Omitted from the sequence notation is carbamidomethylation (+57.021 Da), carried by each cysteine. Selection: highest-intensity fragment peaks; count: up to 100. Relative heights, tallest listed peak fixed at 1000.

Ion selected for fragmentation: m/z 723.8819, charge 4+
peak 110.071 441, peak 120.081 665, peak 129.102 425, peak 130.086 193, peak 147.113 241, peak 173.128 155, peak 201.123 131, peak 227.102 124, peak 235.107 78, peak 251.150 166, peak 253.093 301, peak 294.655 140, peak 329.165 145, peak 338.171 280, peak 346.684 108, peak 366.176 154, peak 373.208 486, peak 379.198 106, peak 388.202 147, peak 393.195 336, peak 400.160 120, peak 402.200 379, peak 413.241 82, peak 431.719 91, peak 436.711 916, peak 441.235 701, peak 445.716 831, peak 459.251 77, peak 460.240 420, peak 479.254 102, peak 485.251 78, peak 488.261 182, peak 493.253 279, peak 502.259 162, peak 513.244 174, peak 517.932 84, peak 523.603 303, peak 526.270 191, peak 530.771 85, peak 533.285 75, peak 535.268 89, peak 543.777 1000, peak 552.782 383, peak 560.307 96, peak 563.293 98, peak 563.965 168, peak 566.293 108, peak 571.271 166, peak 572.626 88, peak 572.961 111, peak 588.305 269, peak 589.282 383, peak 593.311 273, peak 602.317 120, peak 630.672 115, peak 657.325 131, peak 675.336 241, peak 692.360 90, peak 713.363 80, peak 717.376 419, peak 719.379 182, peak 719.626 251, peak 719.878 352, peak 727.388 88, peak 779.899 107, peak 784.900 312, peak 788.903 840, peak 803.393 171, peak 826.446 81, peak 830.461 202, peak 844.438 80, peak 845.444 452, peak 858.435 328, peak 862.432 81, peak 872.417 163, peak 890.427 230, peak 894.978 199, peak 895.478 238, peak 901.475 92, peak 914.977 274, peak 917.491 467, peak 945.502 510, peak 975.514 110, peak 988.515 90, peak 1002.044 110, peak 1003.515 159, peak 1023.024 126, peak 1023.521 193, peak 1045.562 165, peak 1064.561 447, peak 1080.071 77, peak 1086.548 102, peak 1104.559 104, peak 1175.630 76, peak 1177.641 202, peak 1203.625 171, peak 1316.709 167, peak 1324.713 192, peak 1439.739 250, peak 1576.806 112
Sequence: RFHFSQSLTVIHDFLFSLKESPEK (confidence 99%)
Calculated mass: 2891.4970 Da; Error: +0.5 ppm; From protein: FAS-associated factor 2 (FAF2, Q96CS3); Residues: 377-400; Species: Homo sapiens; Observed mass: 2891.498 Da; Residues the ladder does not order: R1-H3, P22-E23
What each peak is:
  110.071 imm(H)
  120.081 imm(F)
  129.102 y1-18
  130.086 y1-17
  147.113 y1
  173.128 internal SL-28
  201.123 internal SL
  227.102 internal PE
  235.107 internal FS
  251.150 internal IH
  253.093 internal HD
  294.655 b4^2+
  329.165 b5-18^2+
  338.171 b5^2+
  366.176 internal IHD
  373.208 y3
  393.195 b6-18^2+
  400.160 internal HDF
  402.200 b6^2+
  413.241 a3
  436.711 b7-18^2+
  441.235 b3
  445.716 b7^2+
  459.251 y8^2+
  460.240 y4
  493.253 b8-18^2+
  502.259 b8^2+
  513.244 internal IHDF
  523.603 b13^3+
  526.270 y13^3+
  543.777 b9-18^2+
  552.782 b9^2+
  560.307 a4
  563.965 y14^3+
  571.271 b4-17
  572.626 b14^3+
  572.961 b14^3+ 13C
  588.305 b4
  589.282 y5
  593.311 b10-18^2+
  602.317 b10^2+
  630.672 y16^3+
  657.325 b5-18
  675.336 b5
  717.376 y6
  719.379 parent-18^4+
  719.626 parent-17^4+
  719.878 parent-17^4+ 13C
  727.388 b12^2+
  779.899 y13-18^2+
  784.900 b13^2+
  788.903 y13^2+
  803.393 b6
  830.461 y7
  845.444 y14^2+
  858.435 b14^2+
  862.432 a7
  872.417 b7-18
  890.427 b7
  894.978 y15^2+
  895.478 y15^2+ 13C
  914.977 b15^2+
  917.491 y8
  945.502 y16^2+
  975.514 a8
  988.515 b16^2+
  1002.044 y17^2+
  1003.515 b8
  1023.024 b17-18^2+
  1023.521 b17-17^2+
  1045.562 y18^2+
  1064.561 y9
  1086.548 b9-18
  1104.559 b9
  1175.630 a10
  1177.641 y10
  1203.625 b10
  1316.709 b11
  1324.713 y11
  1439.739 y12
  1576.806 y13

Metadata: Species sampled: Homo sapiens. Proteins were subjected to digestion with trypsin. Fragmentation | HCD.